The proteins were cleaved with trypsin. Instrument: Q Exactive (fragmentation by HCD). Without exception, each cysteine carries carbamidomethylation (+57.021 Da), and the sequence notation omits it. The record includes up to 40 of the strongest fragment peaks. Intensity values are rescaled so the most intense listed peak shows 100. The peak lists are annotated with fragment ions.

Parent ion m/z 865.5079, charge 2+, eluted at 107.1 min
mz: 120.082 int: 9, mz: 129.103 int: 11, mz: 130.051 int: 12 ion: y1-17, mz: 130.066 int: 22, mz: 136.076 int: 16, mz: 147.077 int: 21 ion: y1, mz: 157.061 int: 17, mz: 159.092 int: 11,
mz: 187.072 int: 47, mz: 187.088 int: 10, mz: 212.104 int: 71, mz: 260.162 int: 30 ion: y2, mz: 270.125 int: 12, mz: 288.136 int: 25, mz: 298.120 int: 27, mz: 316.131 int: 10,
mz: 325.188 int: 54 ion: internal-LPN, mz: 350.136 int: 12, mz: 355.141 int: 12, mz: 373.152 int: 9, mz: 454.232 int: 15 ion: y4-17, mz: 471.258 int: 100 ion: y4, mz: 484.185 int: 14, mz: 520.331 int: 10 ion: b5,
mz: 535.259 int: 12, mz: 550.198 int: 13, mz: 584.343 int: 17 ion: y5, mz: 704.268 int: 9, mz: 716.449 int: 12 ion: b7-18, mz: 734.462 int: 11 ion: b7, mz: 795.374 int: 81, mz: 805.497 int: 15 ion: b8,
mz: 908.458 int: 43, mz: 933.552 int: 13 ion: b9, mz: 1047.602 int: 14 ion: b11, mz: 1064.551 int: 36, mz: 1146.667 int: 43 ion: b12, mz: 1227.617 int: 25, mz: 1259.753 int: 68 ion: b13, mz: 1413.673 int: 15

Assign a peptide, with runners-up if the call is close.
LLHGVTIAQGGVLPNIQ (prob. 99%)

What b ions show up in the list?
b5, b7, b8, b9, b11, b12 and b13.

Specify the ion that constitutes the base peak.
m/z 471.258 is labelled y4, which refers to the last 4 residues (PNIQ), charge 1+.